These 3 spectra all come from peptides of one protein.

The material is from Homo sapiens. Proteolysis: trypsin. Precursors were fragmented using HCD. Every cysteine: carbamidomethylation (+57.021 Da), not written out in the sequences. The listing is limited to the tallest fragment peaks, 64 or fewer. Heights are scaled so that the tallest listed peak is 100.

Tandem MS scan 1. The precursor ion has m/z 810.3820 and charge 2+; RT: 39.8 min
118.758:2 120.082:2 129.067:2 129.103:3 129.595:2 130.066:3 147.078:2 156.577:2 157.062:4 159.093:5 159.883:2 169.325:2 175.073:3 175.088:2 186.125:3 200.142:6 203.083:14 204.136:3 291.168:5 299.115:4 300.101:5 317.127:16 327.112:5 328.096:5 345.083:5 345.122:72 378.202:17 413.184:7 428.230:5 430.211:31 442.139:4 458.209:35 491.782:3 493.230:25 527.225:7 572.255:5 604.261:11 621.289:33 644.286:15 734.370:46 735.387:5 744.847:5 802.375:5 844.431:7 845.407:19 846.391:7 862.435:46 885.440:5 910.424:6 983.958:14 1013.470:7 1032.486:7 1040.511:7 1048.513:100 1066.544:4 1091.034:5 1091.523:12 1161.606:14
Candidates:
1. (+43.01)-N(+0.98)WNIWQIQDSSGK (confidence 99%)
Assignments: 204.136 is y2 +GK, 291.168 is y3 +S, 378.202 is y4 +S, 493.230 is y5 +D, 621.289 is y6 +Q, 734.370 is y7 +I, 862.435 is y8 +Q, 1048.513 is y9 +W, 1161.606 is y10 +I, 345.122 is b2 +(+43.01)-N(+0.98)W, 572.255 is b4 +NI, 129.103 is y1-H2O, 186.125 is y2-H2O, 604.261 is y6-NH3, 844.431 is y8-H2O, 845.407 is y8-NH3, 327.112 is b2-H2O, 328.096 is b2-NH3, 442.139 is b3-NH3, 317.127 is a2, 147.078 is internal SS-CO, 157.062 is internal SS-H2O, 175.073 is internal SS, 428.230 is internal IWQ, 159.093 is imm(W)

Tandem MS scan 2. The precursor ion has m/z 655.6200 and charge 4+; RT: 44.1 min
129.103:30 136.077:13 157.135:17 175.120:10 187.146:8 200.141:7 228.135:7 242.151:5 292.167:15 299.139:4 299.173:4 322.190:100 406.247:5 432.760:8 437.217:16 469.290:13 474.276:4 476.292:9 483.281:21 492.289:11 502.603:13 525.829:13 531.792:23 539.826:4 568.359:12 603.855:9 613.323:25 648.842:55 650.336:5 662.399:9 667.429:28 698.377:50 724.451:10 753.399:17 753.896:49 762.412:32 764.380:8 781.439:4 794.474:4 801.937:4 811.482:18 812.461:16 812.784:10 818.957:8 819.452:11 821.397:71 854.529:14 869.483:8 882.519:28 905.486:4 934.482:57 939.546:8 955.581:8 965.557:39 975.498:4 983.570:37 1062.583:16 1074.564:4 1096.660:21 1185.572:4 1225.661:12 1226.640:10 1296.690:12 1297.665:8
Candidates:
1. AIQRVVGSATLQVAYKLGNNVDFR (confidence 99%)
Assignments: 175.120 is y1 +R, 322.190 is y2 +F, 437.217 is y3 +D, 650.336 is y5 +NV, 764.380 is y6 +N, 821.397 is y7 +G, 934.482 is y8 +L, 1062.583 is y9 +K, 531.792 is y9^2, 1225.661 is y10 +Y, 613.323 is y10^2, 1296.690 is y11 +A, 648.842 is y11^2, 698.377 is y12^2 +V, 762.412 is y13^2 +Q, 818.957 is y14^2 +L, 869.483 is y15^2 +T, 812.461 is y22^3, 469.290 is b4, 568.359 is b5 +V, 667.429 is b6 +V, 724.451 is b7 +G, 811.482 is b8 +S, 406.247 is b8^2, 882.519 is b9 +A, 983.570 is b10 +T, 492.289 is b10^2, 1096.660 is b11 +L, 662.399 is b13^2 +QV, 753.399 is y13-H2O^2, 753.896 is y13-NH3^2, 432.760 is b9-H2O^2, 965.557 is b10-H2O, 483.281 is b10-H2O^2, 539.826 is b11-H2O^2, 603.855 is b12-H2O^2, 157.135 is a2, 854.529 is a9, 955.581 is a10, 200.141 is internal QV-CO, 228.135 is internal QV, 242.151 is internal IQ, 292.167 is internal YK, 299.173 is internal QVA, 476.292 is internal AYKL, 136.077 is imm(Y), 819.452 is y14^2 isotope

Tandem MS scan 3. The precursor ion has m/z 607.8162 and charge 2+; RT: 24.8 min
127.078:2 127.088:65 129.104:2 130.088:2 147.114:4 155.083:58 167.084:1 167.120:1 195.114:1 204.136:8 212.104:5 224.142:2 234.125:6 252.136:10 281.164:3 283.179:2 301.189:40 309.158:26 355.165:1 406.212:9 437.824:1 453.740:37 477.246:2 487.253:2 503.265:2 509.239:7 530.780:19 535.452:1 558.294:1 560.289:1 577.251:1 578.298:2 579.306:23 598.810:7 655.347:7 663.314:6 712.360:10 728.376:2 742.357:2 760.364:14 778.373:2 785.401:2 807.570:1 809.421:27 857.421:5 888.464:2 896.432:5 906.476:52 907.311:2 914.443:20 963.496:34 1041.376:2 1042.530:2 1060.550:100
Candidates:
1. GPPGPPGPAGEPGK (confidence 99%)
Assignments: 147.114 is y1 +K, 204.136 is y2 +G, 301.189 is y3 +P, 487.253 is y5 +GE, 558.294 is y6 +A, 655.347 is y7 +P, 809.421 is y9 +PG, 906.476 is y10 +P, 453.740 is y10^2, 963.496 is y11 +G, 1060.550 is y12 +P, 530.780 is y12^2, 579.306 is y13^2 +P, 155.083 is b2 +GP, 252.136 is b3 +P, 309.158 is b4 +G, 406.212 is b5 +P, 503.265 is b6 +P, 560.289 is b7 +G, 728.376 is b9 +PA, 785.401 is b10 +G, 914.443 is b11 +E, 129.104 is y1-H2O, 130.088 is y1-NH3, 283.179 is y3-H2O, 888.464 is y10-H2O, 234.125 is b3-H2O, 896.432 is b11-H2O, 127.088 is a2, 224.142 is a3, 281.164 is a4, 598.810 is parent-H2O^2, 167.120 is internal PP-CO, 195.114 is internal PP, 355.165 is internal PAGE, 477.246 is internal PPGPAG, 509.239 is internal PGPAGE

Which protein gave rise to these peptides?
Collagen alpha-1(IX) chain (COL9A1, P20849).

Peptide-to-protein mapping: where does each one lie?
AIQRVVGSATLQVAYKLGNNVDFR (73-96), NWNIWQIQDSSGK (127-139), GPPGPPGPAGEPGK (299-312).

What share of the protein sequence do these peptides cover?
6% of the protein: 51 of 921 residues.